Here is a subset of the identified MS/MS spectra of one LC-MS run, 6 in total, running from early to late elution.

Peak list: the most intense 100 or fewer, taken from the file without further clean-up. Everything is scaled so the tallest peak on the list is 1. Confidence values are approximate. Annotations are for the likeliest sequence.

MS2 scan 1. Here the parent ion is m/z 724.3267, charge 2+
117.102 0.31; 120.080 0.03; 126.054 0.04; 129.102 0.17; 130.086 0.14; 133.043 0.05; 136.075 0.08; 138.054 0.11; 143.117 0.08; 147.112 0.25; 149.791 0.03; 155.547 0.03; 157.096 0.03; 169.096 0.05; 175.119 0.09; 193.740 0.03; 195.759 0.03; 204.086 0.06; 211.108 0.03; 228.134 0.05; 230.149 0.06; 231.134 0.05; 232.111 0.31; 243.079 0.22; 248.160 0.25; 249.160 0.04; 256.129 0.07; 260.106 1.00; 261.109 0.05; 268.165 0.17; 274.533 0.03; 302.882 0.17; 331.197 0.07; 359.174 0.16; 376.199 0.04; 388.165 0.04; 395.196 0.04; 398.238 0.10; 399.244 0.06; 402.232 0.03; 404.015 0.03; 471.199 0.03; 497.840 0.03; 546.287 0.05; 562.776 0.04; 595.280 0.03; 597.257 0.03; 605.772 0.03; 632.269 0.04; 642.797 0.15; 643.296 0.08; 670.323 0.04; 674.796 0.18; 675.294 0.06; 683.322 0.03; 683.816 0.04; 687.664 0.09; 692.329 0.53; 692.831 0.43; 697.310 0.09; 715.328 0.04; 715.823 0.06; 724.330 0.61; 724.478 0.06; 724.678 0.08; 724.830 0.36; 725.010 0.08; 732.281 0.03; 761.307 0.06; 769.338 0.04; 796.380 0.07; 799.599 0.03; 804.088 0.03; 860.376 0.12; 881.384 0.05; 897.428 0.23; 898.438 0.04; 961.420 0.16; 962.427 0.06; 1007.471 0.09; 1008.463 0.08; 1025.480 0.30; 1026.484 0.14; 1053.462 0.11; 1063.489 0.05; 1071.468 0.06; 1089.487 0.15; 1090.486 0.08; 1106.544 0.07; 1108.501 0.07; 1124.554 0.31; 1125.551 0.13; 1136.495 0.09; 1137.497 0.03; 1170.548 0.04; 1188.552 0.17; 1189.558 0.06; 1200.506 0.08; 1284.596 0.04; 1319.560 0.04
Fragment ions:
mz,ion
129.102,y1-H2O
130.086,y1-NH3
133.043,C(cam) immonium
147.112,y1
228.134,internal-VQ
230.149,y2-H2O
231.134,y2-NH3
232.111,a2
248.160,y2
260.106,b2
261.109,b2 isotope
331.197,y3-CH4SO
359.174,b3
388.165,internal-C(cam)VQ
395.196,y3
402.232,y4-CH4SO
546.287,y6-CH4SO
642.797,y12-CH4SO++
643.296,y12-CH4SO++ isotope
670.323,b6-NH3
674.796,y12++
675.294,y12++ isotope
692.329,prec-CH4SO++
692.831,prec-CH4SO++ isotope
697.310,y7-CH4SO
715.328,prec-H2O++
724.330,prec++
724.830,prec++ isotope
761.307,y7
796.380,y8-CH4SO
860.376,y8
897.428,y9-CH4SO
898.438,y9-CH4SO isotope
961.420,y9
962.427,y9 isotope
1025.480,y10-CH4SO
1026.484,y10-CH4SO isotope
1053.462,b10
1071.468,y10-H2O
1089.487,y10
1090.486,y10 isotope
1124.554,y11-CH4SO
1125.551,y11-CH4SO isotope
1136.495,b11-CH4SO
1137.497,b11-CH4SO isotope
1170.548,y11-H2O
1188.552,y11
1189.558,y11 isotope
1200.506,b11
Possible identities: {"VC(cam)VQTVESGAM(ox)TK with a sodium ion in place of a proton (+21.982 Da); the site is not settled": 0.90}
From protein: Isocitrate dehydrogenase [NADP], mitochondrial (Idh2, P54071)
Position in protein: 401-413
Taxon: Mus musculus

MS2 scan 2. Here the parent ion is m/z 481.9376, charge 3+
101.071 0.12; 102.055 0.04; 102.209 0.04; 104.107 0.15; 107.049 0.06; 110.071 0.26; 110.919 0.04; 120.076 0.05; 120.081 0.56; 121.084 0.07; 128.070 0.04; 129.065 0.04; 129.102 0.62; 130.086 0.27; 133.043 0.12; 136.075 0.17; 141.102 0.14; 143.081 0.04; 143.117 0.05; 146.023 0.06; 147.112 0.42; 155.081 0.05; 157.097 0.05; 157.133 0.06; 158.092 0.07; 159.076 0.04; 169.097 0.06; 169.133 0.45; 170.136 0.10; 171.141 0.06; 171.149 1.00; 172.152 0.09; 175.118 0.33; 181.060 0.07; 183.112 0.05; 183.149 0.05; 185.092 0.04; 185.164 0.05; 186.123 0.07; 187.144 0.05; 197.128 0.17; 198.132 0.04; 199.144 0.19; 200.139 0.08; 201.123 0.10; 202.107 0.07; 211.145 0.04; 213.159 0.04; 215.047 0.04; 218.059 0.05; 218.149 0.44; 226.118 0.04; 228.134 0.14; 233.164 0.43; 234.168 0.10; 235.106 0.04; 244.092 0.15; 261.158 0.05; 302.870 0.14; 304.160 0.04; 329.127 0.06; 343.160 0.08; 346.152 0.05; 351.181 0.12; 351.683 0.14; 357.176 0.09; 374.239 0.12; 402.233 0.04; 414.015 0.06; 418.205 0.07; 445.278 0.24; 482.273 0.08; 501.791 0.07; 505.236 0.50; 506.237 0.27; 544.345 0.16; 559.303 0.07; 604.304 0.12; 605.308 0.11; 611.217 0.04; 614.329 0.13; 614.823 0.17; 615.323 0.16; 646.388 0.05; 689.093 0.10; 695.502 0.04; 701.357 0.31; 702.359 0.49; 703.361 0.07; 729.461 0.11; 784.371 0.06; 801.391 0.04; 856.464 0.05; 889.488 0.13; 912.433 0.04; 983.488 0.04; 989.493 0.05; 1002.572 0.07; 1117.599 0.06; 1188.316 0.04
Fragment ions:
mz,ion
101.071,Q immonium
129.102,y1-H2O
130.086,y1-NH3
133.043,C(cam) immonium
147.112,y1
171.149,a2
172.152,a2 isotope
199.144,b2
200.139,y2-H2O
201.123,y2-NH3
218.149,y2
228.134,internal-VAG
343.160,internal-VQD
357.176,internal-QDL
374.239,y4
445.278,y5
501.791,y9++
544.345,y6
559.303,y10++
614.329,y11-H2O++
614.823,y11-NH3++
615.323,y11-NH3++ isotope
729.461,y7
889.488,y8
1002.572,y9
1117.599,y10
Possible identities: {"VVQDLC(cam)K(cam)VAGVAK": 0.90}
PTMs: carbamidomethylation on C6 and carbamidomethylation on K7
From protein: Electron transfer flavoprotein subunit alpha, mitochondrial (Etfa, Q99LC5)
Position in protein: 63-75
Taxon: Mus musculus
Residues whose order the peaks leave open: G10-V11

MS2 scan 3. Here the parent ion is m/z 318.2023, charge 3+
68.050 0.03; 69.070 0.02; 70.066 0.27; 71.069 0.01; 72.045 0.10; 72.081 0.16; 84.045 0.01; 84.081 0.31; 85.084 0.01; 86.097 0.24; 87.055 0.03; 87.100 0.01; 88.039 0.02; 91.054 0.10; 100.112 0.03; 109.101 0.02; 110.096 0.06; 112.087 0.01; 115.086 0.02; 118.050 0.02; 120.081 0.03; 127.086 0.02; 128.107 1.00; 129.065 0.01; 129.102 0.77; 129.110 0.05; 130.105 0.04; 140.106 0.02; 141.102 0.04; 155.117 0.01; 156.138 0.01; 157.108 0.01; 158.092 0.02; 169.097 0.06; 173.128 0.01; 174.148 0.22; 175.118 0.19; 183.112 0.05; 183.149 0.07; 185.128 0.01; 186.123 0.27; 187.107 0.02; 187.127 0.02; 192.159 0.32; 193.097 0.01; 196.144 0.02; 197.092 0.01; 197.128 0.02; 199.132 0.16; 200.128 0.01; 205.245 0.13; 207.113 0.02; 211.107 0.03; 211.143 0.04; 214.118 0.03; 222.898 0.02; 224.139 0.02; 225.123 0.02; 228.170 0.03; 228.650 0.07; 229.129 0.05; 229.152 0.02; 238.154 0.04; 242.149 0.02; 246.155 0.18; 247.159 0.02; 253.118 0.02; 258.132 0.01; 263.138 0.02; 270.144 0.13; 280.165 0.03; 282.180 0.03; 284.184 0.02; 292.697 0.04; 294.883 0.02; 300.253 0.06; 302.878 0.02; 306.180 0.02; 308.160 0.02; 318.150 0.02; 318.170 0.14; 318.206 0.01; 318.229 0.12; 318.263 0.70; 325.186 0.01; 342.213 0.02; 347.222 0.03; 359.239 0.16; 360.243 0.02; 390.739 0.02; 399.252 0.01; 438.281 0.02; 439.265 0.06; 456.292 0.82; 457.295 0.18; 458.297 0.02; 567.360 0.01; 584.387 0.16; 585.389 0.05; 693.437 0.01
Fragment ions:
mz,ion
70.066,P immonium
71.069,P immonium isotope
72.081,V immonium
84.081,K-NH3 immonium
85.084,K-NH3 immonium isotope
86.097,L/I immonium
87.055,N immonium
87.100,L/I immonium isotope
112.087,R-NH3 immonium
128.107,a1
129.110,a1 isotope
157.108,y1-H2O
158.092,y1-NH3
175.118,y1
183.149,internal-PL-CO
185.128,internal-LA
186.123,internal-NV-CO
187.127,internal-NV-CO isotope
211.143,internal-PL
214.118,internal-NV
228.170,internal-VK
228.650,y4++
229.129,y2-NH3
229.152,y4++ isotope
242.149,a2
246.155,y2
247.159,y2 isotope
253.118,b2-NH3
270.144,b2
282.180,internal-PLA
284.184,y5-NH3++
292.697,y5++
342.213,y3-NH3
359.239,y3
360.243,y3 isotope
390.739,y7-NH3++
399.252,y7++
438.281,y4-H2O
439.265,y4-NH3
456.292,y4
457.295,y4 isotope
458.297,y4 2nd isotope
567.360,y5-NH3
584.387,y5
585.389,y5 isotope
Possible identities: {"(ac)-LNVKPLAR": 0.90}
PTMs: acetylation on the N-terminus
From protein: Acetyl-CoA acetyltransferase, mitochondrial (Acat1, Q8QZT1)
Position in protein: 301-308
Taxon: Mus musculus
Residues whose order the peaks leave open: none

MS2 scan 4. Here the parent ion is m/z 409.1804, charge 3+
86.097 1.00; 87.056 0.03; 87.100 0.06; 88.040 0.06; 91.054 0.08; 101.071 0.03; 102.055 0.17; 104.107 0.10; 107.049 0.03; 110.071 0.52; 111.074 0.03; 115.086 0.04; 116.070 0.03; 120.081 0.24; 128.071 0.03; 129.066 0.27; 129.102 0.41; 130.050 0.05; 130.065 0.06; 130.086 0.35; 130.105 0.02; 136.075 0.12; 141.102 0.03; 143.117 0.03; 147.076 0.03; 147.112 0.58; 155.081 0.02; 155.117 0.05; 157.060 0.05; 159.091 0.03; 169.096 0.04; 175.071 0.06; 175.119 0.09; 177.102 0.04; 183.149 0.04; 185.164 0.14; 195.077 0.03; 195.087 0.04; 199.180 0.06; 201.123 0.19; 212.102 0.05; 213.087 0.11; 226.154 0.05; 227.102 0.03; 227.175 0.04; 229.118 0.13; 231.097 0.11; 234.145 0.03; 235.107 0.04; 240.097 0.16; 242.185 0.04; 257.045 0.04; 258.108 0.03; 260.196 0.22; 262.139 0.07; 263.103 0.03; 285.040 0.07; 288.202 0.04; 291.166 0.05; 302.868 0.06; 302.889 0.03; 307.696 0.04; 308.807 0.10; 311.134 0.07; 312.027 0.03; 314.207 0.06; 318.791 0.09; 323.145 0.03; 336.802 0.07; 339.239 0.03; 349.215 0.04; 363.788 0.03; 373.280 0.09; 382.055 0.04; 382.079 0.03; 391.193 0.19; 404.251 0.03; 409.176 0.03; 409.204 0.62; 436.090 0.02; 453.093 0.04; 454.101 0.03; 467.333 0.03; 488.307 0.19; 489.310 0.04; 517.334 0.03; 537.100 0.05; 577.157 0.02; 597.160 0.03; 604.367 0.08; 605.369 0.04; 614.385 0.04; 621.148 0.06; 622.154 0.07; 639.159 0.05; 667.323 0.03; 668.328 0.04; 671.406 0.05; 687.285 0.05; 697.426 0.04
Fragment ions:
mz,ion
86.097,L/I immonium
87.100,L/I immonium isotope
88.040,D immonium
101.071,Q immonium
102.055,E immonium
129.102,y1-H2O
130.086,y1-NH3
147.112,y1
240.097,internal-AEG-H2O
242.185,y2-H2O
258.108,internal-AEG
260.196,y2
373.280,y3
382.055,b3
409.176,prec+++
453.093,b4
454.101,b4 isotope
488.307,y4
489.310,y4 isotope
621.148,b6-H2O
639.159,b6
Possible identities: {"EQAAEGVDLIK plus an iron(III) ion in place of three protons (+52.911 Da), site not determined": 0.90}
From protein: Small ribosomal subunit protein mS22 (Mrps22, Q9CXW2)
Position in protein: 318-328
Taxon: Mus musculus

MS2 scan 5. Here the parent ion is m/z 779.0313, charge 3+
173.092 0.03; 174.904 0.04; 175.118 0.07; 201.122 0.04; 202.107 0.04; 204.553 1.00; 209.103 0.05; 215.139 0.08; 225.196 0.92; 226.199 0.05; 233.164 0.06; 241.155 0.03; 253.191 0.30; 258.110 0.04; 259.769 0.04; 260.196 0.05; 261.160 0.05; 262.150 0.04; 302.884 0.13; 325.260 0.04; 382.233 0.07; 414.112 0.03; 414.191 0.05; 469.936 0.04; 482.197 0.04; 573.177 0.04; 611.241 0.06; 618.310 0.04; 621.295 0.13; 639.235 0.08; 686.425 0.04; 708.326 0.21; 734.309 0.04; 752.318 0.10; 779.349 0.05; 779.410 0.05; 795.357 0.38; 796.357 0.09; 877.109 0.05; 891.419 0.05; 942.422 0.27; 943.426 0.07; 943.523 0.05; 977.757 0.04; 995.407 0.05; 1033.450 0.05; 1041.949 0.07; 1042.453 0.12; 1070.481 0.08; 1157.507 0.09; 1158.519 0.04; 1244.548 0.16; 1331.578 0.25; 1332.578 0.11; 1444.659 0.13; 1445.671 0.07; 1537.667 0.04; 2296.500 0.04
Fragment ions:
mz,ion
175.118,y1
201.122,internal-LS
209.103,internal-AH
225.196,a2
226.199,a2 isotope
253.191,b2
262.150,y2
382.233,b3
621.295,y6
708.326,y7
795.357,y8
796.357,y8 isotope
891.419,b8
942.422,y9
943.426,y9 isotope
1041.949,y20++
1042.453,y20++ isotope
1070.481,y10
1157.507,y11
1158.519,y11 isotope
1244.548,y12
1331.578,y13
1332.578,y13 isotope
1444.659,y14
1445.671,y14 isotope
Possible identities: {"(+26)-LLEGEDAHLSSSQFSSGSQSSR": 0.85}
PTMs: an acetaldehyde adduct on the N-terminus
Residues whose order the peaks leave open: L1-L2, G4-H8, G17-S20

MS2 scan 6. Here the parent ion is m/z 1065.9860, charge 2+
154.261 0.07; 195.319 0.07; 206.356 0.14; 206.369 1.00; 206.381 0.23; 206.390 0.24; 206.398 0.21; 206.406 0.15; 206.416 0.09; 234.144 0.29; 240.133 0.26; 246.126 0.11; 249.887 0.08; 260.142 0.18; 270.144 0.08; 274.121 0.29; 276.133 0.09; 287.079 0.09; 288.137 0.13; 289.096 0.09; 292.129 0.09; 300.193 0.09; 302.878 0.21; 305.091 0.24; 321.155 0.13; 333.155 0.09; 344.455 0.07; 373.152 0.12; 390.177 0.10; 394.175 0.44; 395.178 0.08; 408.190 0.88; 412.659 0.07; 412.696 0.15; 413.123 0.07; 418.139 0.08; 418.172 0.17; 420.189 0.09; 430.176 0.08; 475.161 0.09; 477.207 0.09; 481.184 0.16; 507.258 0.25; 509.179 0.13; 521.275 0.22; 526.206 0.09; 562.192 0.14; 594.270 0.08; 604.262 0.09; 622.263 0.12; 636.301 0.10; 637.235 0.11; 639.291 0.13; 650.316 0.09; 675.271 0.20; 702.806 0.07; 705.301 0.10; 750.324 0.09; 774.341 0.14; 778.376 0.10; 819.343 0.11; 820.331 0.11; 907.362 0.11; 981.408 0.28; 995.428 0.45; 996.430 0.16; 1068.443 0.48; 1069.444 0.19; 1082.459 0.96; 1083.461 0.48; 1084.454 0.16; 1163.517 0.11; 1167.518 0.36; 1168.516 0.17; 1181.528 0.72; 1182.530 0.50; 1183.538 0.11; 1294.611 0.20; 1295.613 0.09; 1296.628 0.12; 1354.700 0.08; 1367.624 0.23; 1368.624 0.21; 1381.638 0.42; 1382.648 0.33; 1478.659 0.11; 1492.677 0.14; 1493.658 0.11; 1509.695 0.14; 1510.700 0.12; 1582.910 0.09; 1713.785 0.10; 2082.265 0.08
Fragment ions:
mz,ion
234.144,y2
246.126,a2
260.142,internal-IC(pam)-CO
274.121,b2
276.133,internal-FQ
287.079,internal-C(cam)GS-H2O
288.137,internal-IC(pam)
289.096,internal-C(cam)Q
292.129,internal-SGF
300.193,internal-SIV
305.091,internal-C(cam)GS
333.155,internal-GFQ
390.177,y3-H2O
408.190,y3
418.139,internal-C(cam)QE
418.172,b4
420.189,internal-SGFQ
475.161,internal-GC(cam)QE
521.275,y4
594.270,a6
622.263,b6
639.291,y11-NH3++
650.316,y5
750.324,b7
778.376,y6
819.343,b8-H2O
820.331,b8-NH3
995.428,y8
996.430,y8 isotope
1082.459,y9
1083.461,y9 isotope
1163.517,y10-H2O
1181.528,y10
1182.530,y10 isotope
1183.538,y10 2nd isotope
1294.611,y11
1295.613,y11 isotope
1381.638,y12
1382.648,y12 isotope
1492.677,y13-NH3
1509.695,y13
1510.700,y13 isotope
1713.785,y15
Possible identities: {"LC(cam)GSGFQSIVSGC(cam)QEIC(pam)SK": 0.90}
PTMs: carbamidomethylation on C2, carbamidomethylation on C13 and propionamide on C17
From protein: 3-ketoacyl-CoA thiolase, mitochondrial (Acaa2, Q8BWT1)
Position in protein: 91-109
Taxon: Mus musculus
Residues whose order the peaks leave open: L1-C2, G3-S4, G5-F6, G12-C13, S18-K19

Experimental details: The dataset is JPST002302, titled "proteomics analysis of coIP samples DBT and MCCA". Species of origin: Mus musculus. The sample: genotype: wild type; treatment: IgG control pull-down. For digestion, trypsin was used. Measured on Q Exactive (HCD).